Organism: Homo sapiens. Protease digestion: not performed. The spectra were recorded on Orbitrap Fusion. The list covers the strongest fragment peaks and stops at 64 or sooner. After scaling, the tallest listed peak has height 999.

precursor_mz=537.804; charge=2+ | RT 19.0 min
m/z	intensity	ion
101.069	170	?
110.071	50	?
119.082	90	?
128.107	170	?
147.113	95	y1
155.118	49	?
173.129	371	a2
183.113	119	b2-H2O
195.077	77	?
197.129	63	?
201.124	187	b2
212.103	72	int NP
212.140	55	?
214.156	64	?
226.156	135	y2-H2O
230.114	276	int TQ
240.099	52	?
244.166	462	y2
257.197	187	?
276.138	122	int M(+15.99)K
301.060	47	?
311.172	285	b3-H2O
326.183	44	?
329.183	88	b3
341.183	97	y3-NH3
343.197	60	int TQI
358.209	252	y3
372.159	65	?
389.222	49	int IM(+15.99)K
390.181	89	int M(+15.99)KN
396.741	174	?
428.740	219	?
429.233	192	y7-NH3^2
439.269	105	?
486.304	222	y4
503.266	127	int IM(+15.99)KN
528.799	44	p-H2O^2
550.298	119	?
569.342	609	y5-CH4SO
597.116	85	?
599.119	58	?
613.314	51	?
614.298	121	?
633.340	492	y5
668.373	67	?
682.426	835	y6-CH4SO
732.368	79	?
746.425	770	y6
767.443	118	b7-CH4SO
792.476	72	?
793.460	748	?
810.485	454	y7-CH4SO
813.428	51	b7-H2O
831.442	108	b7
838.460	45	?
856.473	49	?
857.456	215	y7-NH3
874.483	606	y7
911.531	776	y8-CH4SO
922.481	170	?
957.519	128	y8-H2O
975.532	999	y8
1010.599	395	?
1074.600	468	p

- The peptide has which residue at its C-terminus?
  Lysine (K).

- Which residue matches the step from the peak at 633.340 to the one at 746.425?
  The observed gap, 113.085, agrees with the residue mass of leucine or isoleucine (L/I), 113.084.

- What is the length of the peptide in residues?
  9 amino acid residues.

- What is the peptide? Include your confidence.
  VTQIM(+15.99)KNPK
Est. probability: 99%

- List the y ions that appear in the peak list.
  y1, y2, y3, y4, y5, y6, y7 and y8.